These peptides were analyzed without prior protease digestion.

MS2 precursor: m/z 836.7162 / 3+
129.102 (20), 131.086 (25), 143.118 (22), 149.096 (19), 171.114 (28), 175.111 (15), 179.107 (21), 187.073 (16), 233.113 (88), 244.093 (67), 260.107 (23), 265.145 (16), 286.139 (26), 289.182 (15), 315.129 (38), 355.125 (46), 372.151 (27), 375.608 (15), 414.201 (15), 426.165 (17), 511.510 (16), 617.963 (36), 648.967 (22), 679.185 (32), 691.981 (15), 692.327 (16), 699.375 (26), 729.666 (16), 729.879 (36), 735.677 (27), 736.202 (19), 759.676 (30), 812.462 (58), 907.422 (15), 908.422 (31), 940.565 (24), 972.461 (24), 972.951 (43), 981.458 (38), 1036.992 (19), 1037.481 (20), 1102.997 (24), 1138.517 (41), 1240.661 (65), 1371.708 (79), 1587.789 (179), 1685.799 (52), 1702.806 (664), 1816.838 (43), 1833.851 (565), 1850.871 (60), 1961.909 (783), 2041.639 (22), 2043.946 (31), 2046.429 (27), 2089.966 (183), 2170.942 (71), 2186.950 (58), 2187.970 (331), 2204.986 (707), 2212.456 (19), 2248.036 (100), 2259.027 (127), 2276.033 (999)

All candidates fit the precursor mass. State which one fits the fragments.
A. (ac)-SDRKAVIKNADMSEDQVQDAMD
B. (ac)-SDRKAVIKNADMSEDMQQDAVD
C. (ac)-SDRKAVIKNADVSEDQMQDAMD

Best fit: B
Matched b and y ions per candidate: 8 for A, 17 for B and 4 for C.

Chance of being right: 98%
Identified fragments: 233.113 y2 | 699.375 b6 | 812.462 b7 | 940.565 b8 | 1240.661 b11 | 1371.708 b12 | 729.879 b13^2 | 1587.789 b14 | 1702.806 b15 | 1833.851 b16 | 1961.909 b17 | 981.458 b17^2 | 2089.966 b18 | 2204.986 b19 | 1102.997 b19^2 | 2276.033 b20 | 1138.517 b20^2 | 286.139 y3-H2O | 1816.838 b16-NH3 | 908.422 b16-H2O^2 | 972.461 b17-H2O^2 | 972.951 b17-NH3^2 | 2187.970 b19-NH3 | 2248.036 a20 | 143.118 internal AV-CO | 171.114 internal AV | 187.073 internal AD | 244.093 internal QD | 260.107 internal MQ | 315.129 internal QDA | 372.151 internal QQD | 414.201 internal QDAV